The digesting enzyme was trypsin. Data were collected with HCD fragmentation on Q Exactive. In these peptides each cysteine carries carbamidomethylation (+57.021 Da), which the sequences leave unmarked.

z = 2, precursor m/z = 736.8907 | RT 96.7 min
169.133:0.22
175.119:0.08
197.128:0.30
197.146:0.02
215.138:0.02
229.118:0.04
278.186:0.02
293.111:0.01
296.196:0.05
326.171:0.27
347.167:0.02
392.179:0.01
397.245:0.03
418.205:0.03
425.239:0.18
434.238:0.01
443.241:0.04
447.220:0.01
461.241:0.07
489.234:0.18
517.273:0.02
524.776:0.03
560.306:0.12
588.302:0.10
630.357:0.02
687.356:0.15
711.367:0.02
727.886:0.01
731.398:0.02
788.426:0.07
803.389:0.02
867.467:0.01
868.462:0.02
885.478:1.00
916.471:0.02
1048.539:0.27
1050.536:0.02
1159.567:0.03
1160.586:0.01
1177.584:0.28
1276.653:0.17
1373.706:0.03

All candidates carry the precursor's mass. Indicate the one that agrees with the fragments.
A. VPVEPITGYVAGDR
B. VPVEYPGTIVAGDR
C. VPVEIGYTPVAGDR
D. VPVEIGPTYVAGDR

Option B: VPVEYPGTIVAGDR.

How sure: 99%
Annotated peaks: y1 at 175.12, y3 at 347.17, y4 at 418.21, y5 at 517.27, y6 at 630.36, y7 at 731.40, y8 at 788.43, y9 at 885.48, y9 2+ at 443.24, y10 at 1048.54, y10 2+ at 524.78, y11 at 1177.58, y12 at 1276.65, y13 at 1373.71, y13 2+ at 687.36, b2 at 197.13, b3 at 296.20, b4 at 425.24, b5 at 588.30, y9-H2O at 867.47, y9-H2O 2+ at 434.24, y11-H2O at 1159.57, b3-H2O at 278.19, a2 at 169.13, a4 at 397.25, a5 at 560.31, p-H2O 2+ at 727.89, TI internal at 215.14, VE internal at 229.12, EY internal at 293.11, PVE internal at 326.17, VEY internal at 392.18, PVEY internal at 489.23